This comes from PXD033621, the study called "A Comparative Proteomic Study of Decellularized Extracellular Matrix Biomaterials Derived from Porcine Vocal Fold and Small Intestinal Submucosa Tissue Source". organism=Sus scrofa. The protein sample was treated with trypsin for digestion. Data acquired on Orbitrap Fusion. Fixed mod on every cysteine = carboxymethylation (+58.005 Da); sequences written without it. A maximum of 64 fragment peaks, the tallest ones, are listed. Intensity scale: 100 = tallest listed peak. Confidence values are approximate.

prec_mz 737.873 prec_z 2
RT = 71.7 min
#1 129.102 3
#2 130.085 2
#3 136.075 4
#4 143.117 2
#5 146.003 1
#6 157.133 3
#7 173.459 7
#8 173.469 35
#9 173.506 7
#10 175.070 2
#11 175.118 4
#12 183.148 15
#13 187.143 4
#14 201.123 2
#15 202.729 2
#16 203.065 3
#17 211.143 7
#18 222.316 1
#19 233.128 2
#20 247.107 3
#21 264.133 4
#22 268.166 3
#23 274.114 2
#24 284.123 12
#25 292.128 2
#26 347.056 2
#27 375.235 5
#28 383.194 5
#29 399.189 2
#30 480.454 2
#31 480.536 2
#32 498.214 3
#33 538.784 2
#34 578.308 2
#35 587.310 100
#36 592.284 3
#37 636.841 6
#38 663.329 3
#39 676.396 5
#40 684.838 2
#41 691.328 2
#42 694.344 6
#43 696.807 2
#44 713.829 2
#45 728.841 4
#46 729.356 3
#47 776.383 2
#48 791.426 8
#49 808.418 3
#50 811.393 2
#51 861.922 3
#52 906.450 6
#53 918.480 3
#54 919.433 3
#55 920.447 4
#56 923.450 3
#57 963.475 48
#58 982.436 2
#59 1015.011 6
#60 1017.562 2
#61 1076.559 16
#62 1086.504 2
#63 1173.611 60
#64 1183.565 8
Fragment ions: 175.118 = y1 +R, 375.235 = y3 +SL, 676.396 = y6 +STL, 791.426 = y7 +D, 906.450 = y8 +D, 963.475 = y9 +G, 1076.559 = y10 +L, 538.784 = y10(2+), 1173.611 = y11 +P, 587.310 = y11(2+), 636.841 = y12(2+) +V, 203.065 = b2 +DS, 399.189 = b4 +VP, 578.308 = y11-18(2+), 284.123 = b3-18, 175.070 = a2, 729.356 = precursor-17(2+), 183.148 = int PL-28, 201.123 = int LS, 211.143 = int PL, 268.166 = int PLG, 383.194 = int PLGD
Rank 1: DSVPLGDDSTLSLR
How sure: very high, 99%
Modified residues: none
Calculated mass: 1473.7311 Da
Backbone bonds with an ion: 9 of 13
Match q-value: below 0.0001
Measured neutral mass: 1473.731 Da
Order taken from the database: D1-S2, S9-L11, S12-L13